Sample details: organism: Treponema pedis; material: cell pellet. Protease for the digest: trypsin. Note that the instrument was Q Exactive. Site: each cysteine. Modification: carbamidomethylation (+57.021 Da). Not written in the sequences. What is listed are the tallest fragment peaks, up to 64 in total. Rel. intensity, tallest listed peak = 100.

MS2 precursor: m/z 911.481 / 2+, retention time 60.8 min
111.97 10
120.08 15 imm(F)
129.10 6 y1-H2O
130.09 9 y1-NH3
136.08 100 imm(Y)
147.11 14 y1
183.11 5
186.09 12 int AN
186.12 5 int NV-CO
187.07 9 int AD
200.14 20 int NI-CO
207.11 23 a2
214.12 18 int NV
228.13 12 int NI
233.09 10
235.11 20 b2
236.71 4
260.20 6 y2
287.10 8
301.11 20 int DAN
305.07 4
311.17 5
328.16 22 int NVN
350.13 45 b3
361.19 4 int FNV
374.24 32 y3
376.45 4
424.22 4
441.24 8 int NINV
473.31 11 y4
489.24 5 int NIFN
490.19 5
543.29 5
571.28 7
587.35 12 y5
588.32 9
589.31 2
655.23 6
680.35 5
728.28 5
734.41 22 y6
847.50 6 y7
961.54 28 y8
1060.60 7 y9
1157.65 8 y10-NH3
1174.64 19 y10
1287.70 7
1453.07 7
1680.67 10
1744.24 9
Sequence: YADANINVNIFNVNIK
Confidence in the match: secure
Alternatives: n/a
Molecular formula: C82H128N22O25
Theoretical neutral mass: 1820.9421 Da
Share of listed intensity explained: 80%
Bond coverage: 12 of 15
Precursor neutral mass: 1820.947 Da
Residues the ladder does not order: Y1-A2, A4-I6